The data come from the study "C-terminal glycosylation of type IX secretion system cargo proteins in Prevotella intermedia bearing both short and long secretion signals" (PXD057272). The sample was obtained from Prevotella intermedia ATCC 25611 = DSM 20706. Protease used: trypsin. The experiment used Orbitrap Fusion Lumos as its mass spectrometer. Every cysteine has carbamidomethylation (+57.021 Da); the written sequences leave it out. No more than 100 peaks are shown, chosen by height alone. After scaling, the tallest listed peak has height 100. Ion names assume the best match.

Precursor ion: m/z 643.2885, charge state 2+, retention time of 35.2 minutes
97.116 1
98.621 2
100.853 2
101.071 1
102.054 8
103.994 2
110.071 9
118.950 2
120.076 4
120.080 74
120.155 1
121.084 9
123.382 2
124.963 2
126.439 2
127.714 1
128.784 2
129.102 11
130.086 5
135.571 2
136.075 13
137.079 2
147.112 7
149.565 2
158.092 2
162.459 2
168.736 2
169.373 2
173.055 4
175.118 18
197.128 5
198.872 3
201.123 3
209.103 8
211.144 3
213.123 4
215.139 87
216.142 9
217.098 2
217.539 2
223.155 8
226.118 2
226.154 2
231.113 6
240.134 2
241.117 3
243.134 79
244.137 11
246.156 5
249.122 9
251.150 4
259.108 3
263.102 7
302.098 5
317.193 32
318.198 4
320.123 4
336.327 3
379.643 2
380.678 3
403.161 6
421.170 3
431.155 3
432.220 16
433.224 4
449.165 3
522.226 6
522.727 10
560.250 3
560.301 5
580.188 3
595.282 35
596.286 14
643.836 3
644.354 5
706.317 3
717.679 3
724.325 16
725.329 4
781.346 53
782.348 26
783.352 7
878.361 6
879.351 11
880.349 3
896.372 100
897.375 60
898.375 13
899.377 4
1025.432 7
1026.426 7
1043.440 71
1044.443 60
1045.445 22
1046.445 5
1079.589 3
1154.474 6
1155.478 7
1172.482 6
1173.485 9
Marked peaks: 175.118 (y1), 246.156 (y2), 317.193 (y3), 432.220 (y4), 595.282 (y5), 724.325 (y6), 781.346 (y7), 896.372 (y8), 1043.440 (y9), 522.226 (y9++), 1172.482 (y10), 243.134 (b2), 158.092 (y1-NH3), 706.317 (y6-H2O), 878.361 (y8-H2O), 879.351 (y8-NH3), 1025.432 (y9-H2O), 1154.474 (y10-H2O), 215.139 (a2), 173.055 (internal N[Deamidated]G), 263.102 (internal FN[Deamidated]), 302.098 (internal N[Deamidated]GE), 320.123 (internal FN[Deamidated]G), 421.170 (internal YDAA), 449.165 (internal EFN[Deamidated]G), 102.054 (E immonium), 120.080 (F immonium), 136.075 (Y immonium), 121.084 (F immonium isotope), 137.079 (Y immonium isotope), 216.142 (a2 isotope), 244.137 (b2 isotope), 318.198 (y3 isotope), 433.224 (y4 isotope), 596.286 (y5 isotope), 725.329 (y6 isotope), 782.348 (y7 isotope), 783.352 (y7 2nd isotope), 880.349 (y8-NH3 isotope), 897.375 (y8 isotope), 898.375 (y8 2nd isotope), 899.377 (y8 3rd isotope), 1044.443 (y9 isotope), 1045.445 (y9 2nd isotope), 1046.445 (y9 3rd isotope), 1155.478 (y10-H2O isotope), 1173.485 (y10 isotope)
Peptide candidates: {"LEFN[Deamidated]GEYDAAR": 0.99}
Modifications: deamidation on N4; Formula: C56H80N14O21; Theoretical neutral mass: 1284.5622 Da; Precursor error: +0.2 ppm; Share of listed intensity explained: 83%; Taxon: Prevotella intermedia; Neutral mass: 1284.562 Da